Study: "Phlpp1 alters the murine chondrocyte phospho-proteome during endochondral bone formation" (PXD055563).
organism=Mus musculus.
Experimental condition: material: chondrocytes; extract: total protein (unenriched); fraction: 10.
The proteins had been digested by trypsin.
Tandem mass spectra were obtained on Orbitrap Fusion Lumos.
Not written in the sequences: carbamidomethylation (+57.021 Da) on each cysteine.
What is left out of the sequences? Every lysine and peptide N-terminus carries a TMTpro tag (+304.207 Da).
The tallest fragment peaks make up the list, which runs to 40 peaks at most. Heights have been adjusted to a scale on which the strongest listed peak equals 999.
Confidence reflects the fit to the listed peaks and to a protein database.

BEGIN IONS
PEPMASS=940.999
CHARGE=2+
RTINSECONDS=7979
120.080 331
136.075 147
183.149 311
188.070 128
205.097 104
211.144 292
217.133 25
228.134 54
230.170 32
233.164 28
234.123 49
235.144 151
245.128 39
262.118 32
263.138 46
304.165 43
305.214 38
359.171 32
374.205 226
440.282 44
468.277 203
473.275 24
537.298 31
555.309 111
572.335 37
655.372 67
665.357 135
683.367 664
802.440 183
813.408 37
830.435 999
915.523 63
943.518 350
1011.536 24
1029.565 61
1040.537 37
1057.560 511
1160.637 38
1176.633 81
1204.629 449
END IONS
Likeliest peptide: YSQFINFPIYVW [99%]
Elemental formula: C89[13C]7H130N16[15N]2O21
Share of listed intensity explained: 95%
Backbone bonds with an ion: 9 of 11
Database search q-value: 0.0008
Protein's organism: Mus musculus
Observed mass: 1879.983 Da
Termini: one end was not made by the enzyme
Residues the ladder does not order: P8-Y10
Identified fragments: 205.097: y1, 304.165: y2, 468.277: b1, 555.309: b2, 683.367: b3, 830.435: b4, 943.518: b5, 1057.560: b6, 1204.629: b7, 537.298: b2-H2O, 665.357: b3-H2O, 813.408: b4-NH3, 1040.537: b6-NH3, 440.282: a1, 655.372: a3, 802.440: a4, 915.523: a5, 1029.565: a6, 1176.633: a7, 183.149: int(PI-CO), 211.144: int(PI), 217.133: int(FP-CO), 228.134: int(IN), 234.123: int(NF-CO), 235.144: int(YV-CO), 245.128: int(FP), 262.118: int(NF), 263.138: int(YV), 359.171: int(NFP), 374.205: int(PIY), 473.275: int(PIYV), 120.080: imm. F, 136.075: imm. Y, 305.214: intact tag